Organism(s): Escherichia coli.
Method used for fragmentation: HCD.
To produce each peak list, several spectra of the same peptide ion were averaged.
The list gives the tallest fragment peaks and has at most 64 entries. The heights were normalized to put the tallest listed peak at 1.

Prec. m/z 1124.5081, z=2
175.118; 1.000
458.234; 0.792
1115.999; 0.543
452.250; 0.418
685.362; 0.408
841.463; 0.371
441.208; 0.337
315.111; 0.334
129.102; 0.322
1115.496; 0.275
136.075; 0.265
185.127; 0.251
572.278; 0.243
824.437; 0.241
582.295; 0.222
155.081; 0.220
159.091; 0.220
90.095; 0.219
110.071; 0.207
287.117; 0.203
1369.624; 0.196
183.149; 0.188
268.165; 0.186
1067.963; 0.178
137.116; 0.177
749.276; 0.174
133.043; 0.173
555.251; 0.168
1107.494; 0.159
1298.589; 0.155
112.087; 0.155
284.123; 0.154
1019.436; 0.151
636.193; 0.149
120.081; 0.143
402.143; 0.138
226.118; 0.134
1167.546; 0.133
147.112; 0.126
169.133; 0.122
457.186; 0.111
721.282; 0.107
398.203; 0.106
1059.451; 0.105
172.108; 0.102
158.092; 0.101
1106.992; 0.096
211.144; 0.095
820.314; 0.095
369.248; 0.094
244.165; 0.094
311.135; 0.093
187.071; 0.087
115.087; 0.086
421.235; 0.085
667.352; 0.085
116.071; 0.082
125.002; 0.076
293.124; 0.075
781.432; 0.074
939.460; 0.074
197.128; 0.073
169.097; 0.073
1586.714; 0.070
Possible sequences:
#1 LPGC[Carbamidomethyl]SMCLAMNNDRLNPGER [90%]
Formula: C89H150N30O30S4
Theoretical neutral mass: 2247.0017 Da
Matched intensity: 64%
Species: Escherichia coli
Order not fixed by the main ion series: C4-C7, L8-D13, P17-E19
Peak assignments: 112.09 = immonium R-NH3, 133.04 = immonium C(cam), 155.08 = PG internal, 158.09 = y1-NH3, 175.12 = y1, 183.15 = a2, 185.13 = LA internal, 187.07 = GE internal, 211.14 = b2, 268.17 = b3, 284.12 = PGE internal, 315.11 = PGC[Carbamidomethyl] internal, 402.14 = PGC[Carbamidomethyl]S internal, 441.21 = y4-NH3, 458.23 = y4, 555.25 = y5-NH3, 572.28 = y5, 636.19 = PGC[Carbamidomethyl]SMC internal, 667.35 = y6-H2O, 685.36 = y6, 721.28 = a7, 749.28 = b7, 824.44 = y7-NH3, 841.46 = y7, 939.46 = y8-NH3, 1019.44 = y18 2+, 1059.45 = y19-NH3 2+, 1067.96 = y19 2+, 1115.50 = parent-H2O 2+, 1116.00 = parent-NH3 2+, 1167.55 = y10-NH3, 1298.59 = y11-NH3, 1369.62 = y12-NH3